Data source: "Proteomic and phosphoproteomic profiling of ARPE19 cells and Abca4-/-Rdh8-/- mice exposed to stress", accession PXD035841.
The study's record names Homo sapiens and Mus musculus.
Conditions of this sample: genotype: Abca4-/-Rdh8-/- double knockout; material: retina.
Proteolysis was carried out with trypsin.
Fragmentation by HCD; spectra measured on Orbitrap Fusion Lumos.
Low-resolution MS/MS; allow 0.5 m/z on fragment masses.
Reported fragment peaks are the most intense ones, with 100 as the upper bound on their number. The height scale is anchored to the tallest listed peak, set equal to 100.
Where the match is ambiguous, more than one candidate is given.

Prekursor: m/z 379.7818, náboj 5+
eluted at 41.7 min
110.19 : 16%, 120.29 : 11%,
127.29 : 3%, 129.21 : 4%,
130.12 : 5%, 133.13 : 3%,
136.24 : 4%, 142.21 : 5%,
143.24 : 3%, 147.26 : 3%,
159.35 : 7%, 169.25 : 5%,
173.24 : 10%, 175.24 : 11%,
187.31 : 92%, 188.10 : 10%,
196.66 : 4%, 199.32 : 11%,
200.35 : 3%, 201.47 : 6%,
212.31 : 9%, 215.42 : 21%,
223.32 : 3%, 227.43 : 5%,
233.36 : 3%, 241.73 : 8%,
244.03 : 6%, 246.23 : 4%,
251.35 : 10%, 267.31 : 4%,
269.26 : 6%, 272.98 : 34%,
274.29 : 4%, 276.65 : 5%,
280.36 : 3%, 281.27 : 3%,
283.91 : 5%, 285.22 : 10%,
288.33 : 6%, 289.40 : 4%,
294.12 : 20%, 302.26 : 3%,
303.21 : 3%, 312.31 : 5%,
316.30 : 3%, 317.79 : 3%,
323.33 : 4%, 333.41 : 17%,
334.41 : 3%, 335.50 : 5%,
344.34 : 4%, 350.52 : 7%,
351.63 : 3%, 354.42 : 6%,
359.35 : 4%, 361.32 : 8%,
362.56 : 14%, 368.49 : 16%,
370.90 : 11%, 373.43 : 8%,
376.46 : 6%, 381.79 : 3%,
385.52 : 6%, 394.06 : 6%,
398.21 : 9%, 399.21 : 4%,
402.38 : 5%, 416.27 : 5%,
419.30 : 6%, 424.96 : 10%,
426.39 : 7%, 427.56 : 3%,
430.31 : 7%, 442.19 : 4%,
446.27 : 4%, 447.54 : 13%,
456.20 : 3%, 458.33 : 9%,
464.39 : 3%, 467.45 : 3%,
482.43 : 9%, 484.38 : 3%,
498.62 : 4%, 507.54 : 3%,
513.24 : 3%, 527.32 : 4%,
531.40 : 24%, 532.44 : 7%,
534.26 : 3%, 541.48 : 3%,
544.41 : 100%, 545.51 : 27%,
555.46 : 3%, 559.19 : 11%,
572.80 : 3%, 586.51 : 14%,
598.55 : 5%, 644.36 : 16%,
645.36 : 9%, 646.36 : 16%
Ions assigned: 175.24 -> y1+ +R, 398.21 -> b3+ +MHE, 368.49 -> b6++ +SLH, 424.96 -> b7++ +L, 646.36 -> b11-H2O++, 294.12 -> y2-H2O+ or y4++, 110.19 -> immonium H
Likeliest peptide: MHESLHLFNSIC[Carbamidomethyl]NHR
Confidence in the match: 99%
Other possibilities: none close
Mods: carbamidomethylation on C12
Elemental formula: C80H123N27O23S2
Precursor error: -0.0 ppm
Backbone bonds with an ion: 4 of 14
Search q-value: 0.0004
Measured neutral mass: 1893.873 Da